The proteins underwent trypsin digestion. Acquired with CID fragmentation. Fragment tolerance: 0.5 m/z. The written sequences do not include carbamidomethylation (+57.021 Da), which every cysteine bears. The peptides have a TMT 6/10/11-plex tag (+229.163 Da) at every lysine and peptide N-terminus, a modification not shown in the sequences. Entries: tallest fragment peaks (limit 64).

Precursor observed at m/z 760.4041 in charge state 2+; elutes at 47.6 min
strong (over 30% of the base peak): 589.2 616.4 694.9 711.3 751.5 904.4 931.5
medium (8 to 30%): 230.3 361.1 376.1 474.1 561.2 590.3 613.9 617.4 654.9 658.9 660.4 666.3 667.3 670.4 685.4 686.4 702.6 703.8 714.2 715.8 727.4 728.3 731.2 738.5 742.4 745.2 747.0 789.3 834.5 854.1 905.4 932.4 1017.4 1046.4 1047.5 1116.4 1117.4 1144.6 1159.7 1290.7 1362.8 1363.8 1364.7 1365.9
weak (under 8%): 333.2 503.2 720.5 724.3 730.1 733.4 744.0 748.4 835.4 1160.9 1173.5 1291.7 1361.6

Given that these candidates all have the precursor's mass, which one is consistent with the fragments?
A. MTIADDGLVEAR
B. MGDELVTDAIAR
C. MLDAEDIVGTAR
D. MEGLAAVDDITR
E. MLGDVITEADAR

Answer: C, MLDAEDIVGTAR. Number of matched b and y ions: 4 for A, 3 for B, 15 for C, 5 for D and 6 for E.

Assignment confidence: very high, 99%
Peaks accounted for: {"333.2": "a1+", "361.1": "b1+", "474.1": "b2+", "503.2": "y5+", "561.2": "a3+", "589.2": "b3+", "590.3": "b3+ isotope", "616.4": "y6+", "617.4": "y6+ isotope", "660.4": "b4+", "731.2": "y7+", "751.5": "parent-H2O++", "789.3": "b5+", "904.4": "b6+", "905.4": "b6+ isotope", "931.5": "y9+", "932.4": "y9+ isotope", "1017.4": "b7+", "1046.4": "y10+", "1047.5": "y10+ isotope", "1116.4": "b8+", "1159.7": "y11+", "1173.5": "b9+"}